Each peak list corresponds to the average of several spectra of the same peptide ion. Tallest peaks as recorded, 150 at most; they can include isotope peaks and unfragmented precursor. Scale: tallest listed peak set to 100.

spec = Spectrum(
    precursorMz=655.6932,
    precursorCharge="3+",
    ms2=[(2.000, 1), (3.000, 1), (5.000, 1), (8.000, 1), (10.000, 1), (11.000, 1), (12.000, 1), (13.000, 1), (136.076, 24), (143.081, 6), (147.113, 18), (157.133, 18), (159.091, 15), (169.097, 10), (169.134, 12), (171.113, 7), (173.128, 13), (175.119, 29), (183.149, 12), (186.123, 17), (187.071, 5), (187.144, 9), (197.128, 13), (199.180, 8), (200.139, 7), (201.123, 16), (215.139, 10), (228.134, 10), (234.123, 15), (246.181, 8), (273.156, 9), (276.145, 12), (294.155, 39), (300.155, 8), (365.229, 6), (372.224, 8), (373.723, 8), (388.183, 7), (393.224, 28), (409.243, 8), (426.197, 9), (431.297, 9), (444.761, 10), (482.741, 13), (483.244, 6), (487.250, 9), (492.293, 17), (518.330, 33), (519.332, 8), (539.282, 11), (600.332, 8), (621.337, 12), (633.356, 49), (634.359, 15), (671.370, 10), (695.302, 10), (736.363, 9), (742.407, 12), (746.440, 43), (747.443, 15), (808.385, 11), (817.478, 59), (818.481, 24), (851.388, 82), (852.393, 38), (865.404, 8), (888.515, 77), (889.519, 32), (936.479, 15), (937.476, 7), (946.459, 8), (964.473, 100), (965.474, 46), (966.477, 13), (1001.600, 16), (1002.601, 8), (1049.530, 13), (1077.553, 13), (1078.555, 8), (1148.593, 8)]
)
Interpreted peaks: y1 (147.113), y2 (246.181), y4 (431.297), y5 (518.330), y6 (633.356), y7 (746.440), y7++ (373.723), y8 (817.478), y8++ (409.243), y9 (888.515), y9++ (444.761), y10 (1001.600), b3 (294.155), b4 (393.224), b5 (492.293), b6 (621.337), b7 (736.363), b8 (851.388), b8++ (426.197), b9 (964.473), b9++ (482.741), b10 (1077.553), b10++ (539.282), b11 (1148.593), b3-H2O (276.145), b9-H2O (946.459), a4 (365.229), a9 (936.479), int. AA (143.081), int. GK (186.123), int. SGK (273.156), int. ALD (300.155), int. SGKV (372.224), int. DSGK (388.183), b9++ M+1 (483.244), y5 M+1 (519.332), y6 M+1 (634.359), y7 M+1 (747.443), y8 M+1 (818.481), b8 M+1 (852.393), y9 M+1 (889.519), a9 M+1 (937.476), b9 M+1 (965.474), b9 M+2 (966.477), y10 M+1 (1002.601), b10 M+1 (1078.555)
Hits:
1. GVHVVEDDLLAALDSGKVK - 0.99
Chemical formula: C86H145N23O29 | Intensity explained: 76% | Bonds covered: 15 of 18 | Organism: Escherichia coli

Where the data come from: Origin (species): Escherichia coli. Peptides were fragmented with HCD.